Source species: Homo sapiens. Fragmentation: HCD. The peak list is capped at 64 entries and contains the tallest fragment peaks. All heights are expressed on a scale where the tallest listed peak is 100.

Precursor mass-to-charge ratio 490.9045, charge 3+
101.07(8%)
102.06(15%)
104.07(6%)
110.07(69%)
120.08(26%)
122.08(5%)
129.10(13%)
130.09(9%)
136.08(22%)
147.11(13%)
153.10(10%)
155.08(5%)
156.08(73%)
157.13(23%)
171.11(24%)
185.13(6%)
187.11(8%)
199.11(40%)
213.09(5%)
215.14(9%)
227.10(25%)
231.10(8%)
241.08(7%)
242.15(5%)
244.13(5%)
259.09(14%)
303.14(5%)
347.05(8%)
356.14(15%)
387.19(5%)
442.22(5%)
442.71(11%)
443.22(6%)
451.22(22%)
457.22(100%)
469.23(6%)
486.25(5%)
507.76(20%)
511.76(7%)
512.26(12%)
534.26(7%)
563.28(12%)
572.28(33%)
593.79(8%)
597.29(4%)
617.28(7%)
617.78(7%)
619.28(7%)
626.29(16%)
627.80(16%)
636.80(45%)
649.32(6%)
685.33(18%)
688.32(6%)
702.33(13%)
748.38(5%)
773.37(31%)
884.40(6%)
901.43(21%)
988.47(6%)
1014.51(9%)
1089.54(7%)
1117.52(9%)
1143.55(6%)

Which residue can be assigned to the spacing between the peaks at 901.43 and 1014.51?
The spacing comes out at 113.08. That corresponds to leucine or isoleucine (L/I), residue mass 113.08.

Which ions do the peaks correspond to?
156.08: y1 +H, 303.14: y2 +F, 702.33: y5 +ERN, 773.37: y6 +A, 387.19: y6++, 901.43: y7 +Q, 451.22: y7++, 1014.51: y8 +L, 507.76: y8++, 1143.55: y9 +E, 572.28: y9++, 636.80: y10++ +E, 685.33: y11++ +P, 457.22: y11+++, 199.11: b2 +TP, 884.40: y7-NH3, 442.22: y7-H2O++, 442.71: y7-NH3++, 563.28: y9-H2O++, 627.80: y10-H2O++, 649.32: b11-H2O++, 171.11: a2, 227.10: internal PE, 231.10: internal EE-CO, 241.08: internal EE-H2O, 242.15: internal LQ, 259.09: internal EE, 356.14: internal PEE, 469.23: internal PEEL, 597.29: internal PEELQ, 101.07: immonium Q, 102.06: immonium E, 110.07: immonium H, 120.08: immonium F

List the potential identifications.
TPEELQAERNFH (0.99)